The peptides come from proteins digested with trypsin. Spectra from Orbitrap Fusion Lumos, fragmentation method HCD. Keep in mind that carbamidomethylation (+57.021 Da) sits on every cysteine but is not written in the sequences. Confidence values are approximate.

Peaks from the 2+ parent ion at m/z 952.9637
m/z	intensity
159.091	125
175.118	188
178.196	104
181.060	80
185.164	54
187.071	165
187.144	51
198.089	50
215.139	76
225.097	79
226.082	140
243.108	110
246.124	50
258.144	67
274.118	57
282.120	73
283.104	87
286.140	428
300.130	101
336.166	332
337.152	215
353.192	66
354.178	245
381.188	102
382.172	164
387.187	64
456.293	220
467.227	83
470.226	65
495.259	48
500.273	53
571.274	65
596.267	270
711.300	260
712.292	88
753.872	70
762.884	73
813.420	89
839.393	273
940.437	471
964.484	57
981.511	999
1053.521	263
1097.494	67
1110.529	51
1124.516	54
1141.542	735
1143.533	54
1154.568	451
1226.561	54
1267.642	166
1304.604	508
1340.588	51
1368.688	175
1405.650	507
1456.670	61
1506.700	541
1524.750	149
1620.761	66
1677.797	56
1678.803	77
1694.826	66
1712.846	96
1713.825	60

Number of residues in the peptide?
Number of residues: 17.

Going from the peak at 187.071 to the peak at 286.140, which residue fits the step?
The spacing comes out at 99.069. That corresponds to valine (V), residue mass 99.068.

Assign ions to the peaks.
{"y1 +R": 175.12, "y4 +PIA": 456.29, "y7 +NNE": 813.42, "y9 +PA": 981.51, "y10 +C": 1141.54, "y10^2": 571.27, "y11 +Y": 1304.60, "y12 +T": 1405.65, "y13 +T": 1506.70, "b2 +GE": 187.07, "b3 +V": 286.14, "b5 +IT": 500.27, "y9-NH3": 964.48, "y10-NH3": 1124.52, "a3": 258.14, "IT-CO internal": 187.14, "IT internal": 215.14, "ANN internal": 300.13}

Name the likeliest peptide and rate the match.
  GEVITTYCPANNEPIAR 0.99

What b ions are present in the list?
b2, b3 and b5.

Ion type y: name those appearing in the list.
y1, y4, y7, y9, y10, y11, y12 and y13.

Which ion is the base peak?
Assignment for m/z 981.511: y9, i.e. the last 9 residues (PANNEPIAR), charge 1+.